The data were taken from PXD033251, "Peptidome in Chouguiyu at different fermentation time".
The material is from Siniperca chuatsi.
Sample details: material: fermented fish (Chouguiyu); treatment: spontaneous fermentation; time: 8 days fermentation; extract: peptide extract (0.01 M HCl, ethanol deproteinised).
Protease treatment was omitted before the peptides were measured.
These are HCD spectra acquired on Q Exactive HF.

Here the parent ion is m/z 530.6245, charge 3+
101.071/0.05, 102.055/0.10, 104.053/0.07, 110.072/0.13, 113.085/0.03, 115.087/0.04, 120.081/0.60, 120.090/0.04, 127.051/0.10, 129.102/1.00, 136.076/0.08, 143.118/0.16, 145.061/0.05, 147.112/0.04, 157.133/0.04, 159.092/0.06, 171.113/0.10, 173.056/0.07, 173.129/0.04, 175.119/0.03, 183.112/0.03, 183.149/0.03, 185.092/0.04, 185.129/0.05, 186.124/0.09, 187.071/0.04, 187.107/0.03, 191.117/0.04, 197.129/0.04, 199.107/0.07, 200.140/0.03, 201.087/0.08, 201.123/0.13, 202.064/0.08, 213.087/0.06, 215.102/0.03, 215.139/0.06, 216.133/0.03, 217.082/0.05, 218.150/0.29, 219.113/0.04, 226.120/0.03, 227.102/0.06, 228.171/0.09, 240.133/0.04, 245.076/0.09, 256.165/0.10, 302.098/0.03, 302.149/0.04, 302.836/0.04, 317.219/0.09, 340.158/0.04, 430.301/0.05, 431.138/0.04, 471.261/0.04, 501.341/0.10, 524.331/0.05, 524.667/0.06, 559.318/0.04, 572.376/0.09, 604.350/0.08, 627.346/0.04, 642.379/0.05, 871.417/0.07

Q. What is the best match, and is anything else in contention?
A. GDGKIGVDEFAALVKA
Est. probability: 99%
Competing matches: nothing close

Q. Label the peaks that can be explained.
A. 218.15 is y2; 317.22 is y3; 430.30 is y4; 501.34 is y5; 572.38 is y6; 173.06 is b2; 471.26 is b5; 627.35 is b7; 871.42 is b9; 200.14 is y2-H2O; 201.12 is y2-NH3; 340.16 is b4-H2O; 145.06 is a2; 256.17 is AAL internal; 102.06 is imm(E); 120.08 is imm(F)

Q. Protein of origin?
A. Parvalbumin (G8GWA4), residues 94 to 109; number of other genes with the same peptide: 1.

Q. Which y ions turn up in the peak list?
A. y2, y3, y4, y5 and y6.

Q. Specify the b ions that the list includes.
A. b2, b5, b7 and b9.